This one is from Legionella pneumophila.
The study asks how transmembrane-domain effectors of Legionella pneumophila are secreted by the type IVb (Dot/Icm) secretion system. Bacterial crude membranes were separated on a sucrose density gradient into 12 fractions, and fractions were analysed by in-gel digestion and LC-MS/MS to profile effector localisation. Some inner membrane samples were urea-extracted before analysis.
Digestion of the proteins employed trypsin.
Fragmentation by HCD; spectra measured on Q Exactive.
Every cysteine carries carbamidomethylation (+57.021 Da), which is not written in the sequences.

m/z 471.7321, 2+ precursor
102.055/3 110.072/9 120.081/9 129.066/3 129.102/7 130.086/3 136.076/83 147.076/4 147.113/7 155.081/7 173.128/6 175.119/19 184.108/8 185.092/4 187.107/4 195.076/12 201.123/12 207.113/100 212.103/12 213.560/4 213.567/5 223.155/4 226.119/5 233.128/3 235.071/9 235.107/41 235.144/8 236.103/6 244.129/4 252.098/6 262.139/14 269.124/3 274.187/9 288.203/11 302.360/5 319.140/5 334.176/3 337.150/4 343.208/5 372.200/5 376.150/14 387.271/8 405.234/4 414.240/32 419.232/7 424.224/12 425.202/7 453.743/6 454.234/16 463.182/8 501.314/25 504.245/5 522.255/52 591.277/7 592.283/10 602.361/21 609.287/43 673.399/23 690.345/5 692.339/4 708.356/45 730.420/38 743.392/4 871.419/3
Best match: AYVSPYDK
Chance of being right: 99%
Formula: C44H63N9O14; Mass error: +0.2 ppm; Matched intensity: 53%; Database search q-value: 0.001; Measured neutral mass: 941.450 Da; Order taken from the database: none
Peak assignments:
147.113 y1
262.139 y2
425.202 y3
522.255 y4
609.287 y5
708.356 y6
871.419 y7
235.107 b2
334.176 b3
129.102 y1-H2O
130.086 y1-NH3
244.129 y2-H2O
504.245 y4-H2O
591.277 y5-H2O
690.345 y6-H2O
207.113 a2
185.092 SP internal
187.107 VS internal
376.150 PYD internal
463.182 SPYD internal
136.076 imm(Y)
Probably co-isolated: NPGATNVLR [z=2] - y1 175.119, b2 212.103, b3 269.124, y2 288.203, y3 387.271, y4 501.314, y5 602.361, y6 673.399, y7 730.420